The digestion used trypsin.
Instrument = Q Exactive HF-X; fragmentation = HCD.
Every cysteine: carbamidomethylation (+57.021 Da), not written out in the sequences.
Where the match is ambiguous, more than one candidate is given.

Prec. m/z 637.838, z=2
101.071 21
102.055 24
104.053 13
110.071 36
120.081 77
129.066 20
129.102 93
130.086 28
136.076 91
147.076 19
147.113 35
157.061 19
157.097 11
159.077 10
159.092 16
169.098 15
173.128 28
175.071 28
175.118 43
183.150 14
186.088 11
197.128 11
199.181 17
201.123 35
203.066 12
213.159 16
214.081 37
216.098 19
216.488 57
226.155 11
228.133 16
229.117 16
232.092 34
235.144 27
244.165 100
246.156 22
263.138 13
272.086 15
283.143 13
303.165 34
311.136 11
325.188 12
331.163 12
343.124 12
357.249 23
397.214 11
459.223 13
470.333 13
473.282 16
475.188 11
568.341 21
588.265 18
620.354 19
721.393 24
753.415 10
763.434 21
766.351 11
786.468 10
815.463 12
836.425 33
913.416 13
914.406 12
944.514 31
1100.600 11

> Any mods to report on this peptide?
No, there is none to report.

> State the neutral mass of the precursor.
Applying (m/z − 1.00728) × 2 yields 1273.661 Da.

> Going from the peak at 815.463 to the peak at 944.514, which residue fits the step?
It works out to 129.051, which fits glutamate (E) (residue mass 129.043).

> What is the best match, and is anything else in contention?
SSGVEDMVLLPK (prob. 99%)

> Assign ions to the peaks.
102.06 -> Imm-E, 104.05 -> Imm-M, 129.10 -> y1-H2O, 130.09 -> y1-NH3, 147.08 -> a2, 147.11 -> y1, 157.06 -> b2-H2O, 175.07 -> b2, 214.08 -> b3-H2O, 226.16 -> y2-H2O, 232.09 -> b3, 244.17 -> y2, 303.17 -> a4, 331.16 -> b4, 357.25 -> y3, 459.22 -> int DMVL, 470.33 -> y4, 475.19 -> int VEDM, 815.46 -> y7, 944.51 -> y8, 1100.60 -> y10

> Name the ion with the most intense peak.
mz=244.165; ion=y2; description=the last 2 residues (PK), charge 1+

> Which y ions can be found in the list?
y1, y2, y3, y4, y7, y8 and y10.

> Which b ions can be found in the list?
b2, b3 and b4.

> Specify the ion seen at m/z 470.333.
Identity of m/z 470.333: y4 - the last 4 residues (LLPK), charge 1+.